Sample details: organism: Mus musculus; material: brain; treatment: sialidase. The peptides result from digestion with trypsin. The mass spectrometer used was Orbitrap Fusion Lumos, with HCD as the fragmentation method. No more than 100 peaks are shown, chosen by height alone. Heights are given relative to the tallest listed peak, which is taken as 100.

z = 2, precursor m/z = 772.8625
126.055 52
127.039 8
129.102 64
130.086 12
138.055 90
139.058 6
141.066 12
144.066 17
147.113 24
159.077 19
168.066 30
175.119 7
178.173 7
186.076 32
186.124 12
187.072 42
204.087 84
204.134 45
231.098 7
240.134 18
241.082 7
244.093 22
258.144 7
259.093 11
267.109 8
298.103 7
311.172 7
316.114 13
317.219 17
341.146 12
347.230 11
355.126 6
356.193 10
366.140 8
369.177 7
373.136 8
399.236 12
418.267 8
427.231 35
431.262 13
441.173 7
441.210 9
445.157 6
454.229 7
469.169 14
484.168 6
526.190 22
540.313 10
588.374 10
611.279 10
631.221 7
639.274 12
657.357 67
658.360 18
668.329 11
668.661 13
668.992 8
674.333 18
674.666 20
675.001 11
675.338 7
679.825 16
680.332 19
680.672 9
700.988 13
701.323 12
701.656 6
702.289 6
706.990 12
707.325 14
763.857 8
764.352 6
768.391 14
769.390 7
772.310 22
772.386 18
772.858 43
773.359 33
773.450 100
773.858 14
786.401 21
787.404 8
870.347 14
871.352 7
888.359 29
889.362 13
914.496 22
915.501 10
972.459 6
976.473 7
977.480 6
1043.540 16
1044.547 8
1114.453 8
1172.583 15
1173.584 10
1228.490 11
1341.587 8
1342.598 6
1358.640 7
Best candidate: GEGEEEKEPENLGK 0.99
Mods: none
Chemical formula: C63H101N17O28
Monoisotopic mass: 1543.7002 Da
Matched intensity: 47%
Backbone bonds with an ion: 11 of 13
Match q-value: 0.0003
Order not shown by the fragments: G1-E2, P9-E10
Peak labels:
- y1-18, 129.102
- y1-17, 130.086
- y1, 147.113
- a2, 159.077
- y2-18, 186.124
- b2, 187.072
- y2, 204.134
- b3, 244.093
- int EGE-18, 298.103
- int EGE, 316.114
- y3, 317.219
- int PEN, 341.146
- b4-18, 355.126
- b4, 373.136
- y4, 431.262
- int EGEE, 445.157
- int PENL, 454.229
- b5-18, 484.168
- b6, 631.221
- y6, 657.357
- y6 13C, 658.360
- y12^2, 679.825
- y12^2 13C, 680.332
- p-18^2, 763.857
- p-18^2 13C, 764.352
- y7-18, 768.391
- y7-18 13C, 769.390
- p^2, 772.858
- p^2 13C, 773.359
- p^2 13C2, 773.858
- y7, 786.401
- y7 13C, 787.404
- b8-18, 870.347
- b8-18 13C, 871.352
- b8, 888.359
- b8 13C, 889.362
- y8, 914.496
- y8 13C, 915.501
- y9, 1043.540
- y9 13C, 1044.547
- b10, 1114.453
- y10, 1172.583
- y10 13C, 1173.584
- b11, 1228.490
- b12, 1341.587
- b12 13C, 1342.598
- y12, 1358.640